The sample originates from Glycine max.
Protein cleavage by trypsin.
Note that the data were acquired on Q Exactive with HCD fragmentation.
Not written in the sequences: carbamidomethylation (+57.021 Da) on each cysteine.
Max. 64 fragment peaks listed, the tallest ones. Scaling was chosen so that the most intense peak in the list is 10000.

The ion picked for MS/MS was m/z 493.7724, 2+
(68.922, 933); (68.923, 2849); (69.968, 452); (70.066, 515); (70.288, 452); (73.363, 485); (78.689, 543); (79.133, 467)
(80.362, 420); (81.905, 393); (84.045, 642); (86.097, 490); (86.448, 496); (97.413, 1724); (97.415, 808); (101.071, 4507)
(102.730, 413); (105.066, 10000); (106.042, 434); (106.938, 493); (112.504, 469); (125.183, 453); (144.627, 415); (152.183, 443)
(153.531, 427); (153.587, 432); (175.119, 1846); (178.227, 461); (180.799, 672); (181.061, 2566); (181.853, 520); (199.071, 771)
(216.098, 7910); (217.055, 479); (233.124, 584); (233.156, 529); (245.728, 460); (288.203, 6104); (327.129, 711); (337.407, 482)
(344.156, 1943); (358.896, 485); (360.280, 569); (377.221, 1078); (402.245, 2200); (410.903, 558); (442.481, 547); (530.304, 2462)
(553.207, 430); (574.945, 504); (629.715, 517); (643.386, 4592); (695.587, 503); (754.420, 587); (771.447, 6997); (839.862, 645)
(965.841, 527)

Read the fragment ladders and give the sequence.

In neutral form, the 2+ precursor at m/z 493.7724 has a mass of 985.530 Da.

y series, C-terminal end first, starting from the mass of water plus a proton (19.018):
y1 175.119: +156.101 = R
y2 288.203: +113.084 = L/I
y3 402.245: +114.042 = N
y4 530.304: +128.059 = Q
y5 643.386: +113.082 = L/I
y6 771.447: +128.061 = Q
Intact peptide (MH+) less the final y ion: 215.09 = a gap that could be N + T, or Q + S

In the b series, reading runs from the N-terminus and begins at a proton (1.007):
b2 216.098: +215.091 = a gap that could be N + T, or Q + S
b3 344.156: +128.058 = Q

Partial sequence: <215.091>QLQNLR. L stands for leucine or isoleucine, which have the same mass.

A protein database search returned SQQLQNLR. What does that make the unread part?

- SQ: calculated 215.091, observed 215.091
The peptide's calculated mass is 985.530 Da.

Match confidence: high, 99%
Identified fragments: 84.045 Q-17 immonium | 86.097 L/I immonium | 101.071 Q immonium | 175.119 y1 | 199.071 b2-17 | 216.098 b2 | 288.203 y2 | 327.129 b3-17 | 344.156 b3 | 402.245 y3 | 530.304 y4 | 643.386 y5 | 754.420 y6-17 | 771.447 y6